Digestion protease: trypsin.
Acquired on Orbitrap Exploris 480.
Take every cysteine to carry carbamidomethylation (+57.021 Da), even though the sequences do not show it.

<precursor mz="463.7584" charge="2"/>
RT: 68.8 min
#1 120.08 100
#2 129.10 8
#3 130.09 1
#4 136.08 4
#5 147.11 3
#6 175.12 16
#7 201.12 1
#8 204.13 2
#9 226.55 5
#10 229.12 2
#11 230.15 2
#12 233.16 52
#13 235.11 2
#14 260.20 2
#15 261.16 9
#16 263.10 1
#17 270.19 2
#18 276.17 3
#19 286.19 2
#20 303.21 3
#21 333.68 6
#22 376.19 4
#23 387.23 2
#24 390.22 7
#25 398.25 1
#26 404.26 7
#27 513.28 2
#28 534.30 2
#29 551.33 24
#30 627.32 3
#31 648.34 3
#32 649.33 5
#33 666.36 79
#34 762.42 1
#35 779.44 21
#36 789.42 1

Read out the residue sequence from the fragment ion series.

The precursor at m/z 463.7584, charge 2+, has a neutral mass of 925.502 Da.

y ions, from the C-terminus, starting at water plus a proton (19.018):
y1 175.12: +156.10 = R
y2 303.21: +128.09 = K
y3 404.26: +101.05 = T
y4 551.33: +147.07 = F
y5 666.36: +115.03 = D
y6 779.44: +113.08 = L/I
Beyond the last y ion, up to the whole peptide (MH+): 147.07 = F

From the N-terminus, the b series, with one proton (1.007) as its origin:
b2 261.16: +260.15 = tentatively F + L/I, order unknown
b3 376.19: +115.03 = D

Sequence matched: FLDFTKR (theoretical mass 925.502 Da). Note that the steps do not separate L from I.

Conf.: 0.99
Assignments: immonium F = 120.08, y5 = 666.36, a2 = 233.16, y4 = 551.33, y6 = 779.44, y1 = 175.12, b2 = 261.16, y6(2+) = 390.22, y3 = 404.26, y5(2+) = 333.68, y5-17 = 649.33, b3 = 376.19, y4(2+) = 276.17, y2 = 303.21, y5-18 = 648.34, int. TK = 230.15, int. DF-28 = 235.11, y2-17 = 286.19, int. LD = 229.12, y4-17 = 534.30, y3-17 = 387.23, int. LD-28 = 201.12, int. DF = 263.10